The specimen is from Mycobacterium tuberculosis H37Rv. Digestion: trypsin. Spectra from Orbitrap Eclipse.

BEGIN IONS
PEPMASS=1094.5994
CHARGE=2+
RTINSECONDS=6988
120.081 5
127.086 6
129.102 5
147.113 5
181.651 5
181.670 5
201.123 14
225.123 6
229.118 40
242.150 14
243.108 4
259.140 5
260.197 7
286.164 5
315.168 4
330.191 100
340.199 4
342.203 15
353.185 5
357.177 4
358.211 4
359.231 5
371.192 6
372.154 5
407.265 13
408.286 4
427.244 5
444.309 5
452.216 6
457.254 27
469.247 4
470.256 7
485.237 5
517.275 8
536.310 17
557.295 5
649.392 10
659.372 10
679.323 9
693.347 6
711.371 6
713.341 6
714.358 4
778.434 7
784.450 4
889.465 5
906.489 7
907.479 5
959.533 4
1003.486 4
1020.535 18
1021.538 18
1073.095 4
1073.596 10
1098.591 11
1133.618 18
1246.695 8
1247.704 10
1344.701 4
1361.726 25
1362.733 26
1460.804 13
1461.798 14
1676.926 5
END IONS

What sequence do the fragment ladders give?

The precursor at m/z 1094.5994 with charge 2+ has a neutral mass of 2187.184 Da.

y ladder as read from the C-terminus, with water plus a proton (19.018) as the base:
y1 147.113: +128.095 = K
y2 260.197: +113.084 = L/I
y3 407.265: +147.068 = F
y4 536.310: +129.045 = E
y5 649.392: +113.082 = L/I
y6 778.434: +129.042 = E
y7 906.489: +128.055 = Q
y8 1020.535: +114.046 = N
y9 1133.618: +113.083 = L/I
y10 1246.695: +113.077 = L/I
y11 1361.726: +115.031 = D
y12 1460.804: +99.078 = V
MH+ minus the last y ion: 727.39 = residues left unassigned

From the N-terminus, the b series, with one proton (1.007) as its origin:
b2 229.118: +228.111 = perhaps D + L/I, or E + V, or M + P (order unknown)
b3 342.203: +113.085 = L/I
b4 470.256: +128.053 = Q
b5 557.295: +87.039 = S

Joining the ladders at b 557.295 and y 1460.804: 171.10 = K(+43.01)

Putting the steps together: {228.111}LQSK(carb)VDLLNQELEFLK. This is not a full sequence. L is written for L/I.

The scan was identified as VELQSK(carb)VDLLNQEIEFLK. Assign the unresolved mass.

- VE: calculated 228.111, observed 228.111
The whole peptide comes to 2187.179 Da, against 2187.184 measured.

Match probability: 0.90
Peak assignments: {"147.11": "y1+", "260.20": "y2+", "407.27": "y3+", "536.31": "y4+", "649.39": "y5+", "778.43": "y6+", "906.49": "y7+", "1020.54": "y8+", "1133.62": "y9+", "1246.70": "y10+", "1361.73": "y11+", "1460.80": "y12+", "229.12": "b2+", "342.20": "b3+", "470.26": "b4+", "557.30": "b5+", "1021.54": "b17++", "129.10": "y1-H2O+", "889.47": "y7-NH3+", "1344.70": "y11-NH3+", "711.37": "b6-NH3+", "201.12": "a2+", "242.15": "LQ internal", "243.11": "NQ internal", "259.14": "SK(carb) internal", "340.20": "SK(carb)V-H2O internal", "353.19": "ELQ-H2O internal", "358.21": "SK(carb)V internal", "371.19": "ELQ internal", "372.15": "NQE internal", "485.24": "LNQE internal", "120.08": "immonium F", "1247.70": "y10+ isotope", "1362.73": "y11+ isotope", "1461.80": "y12+ isotope"}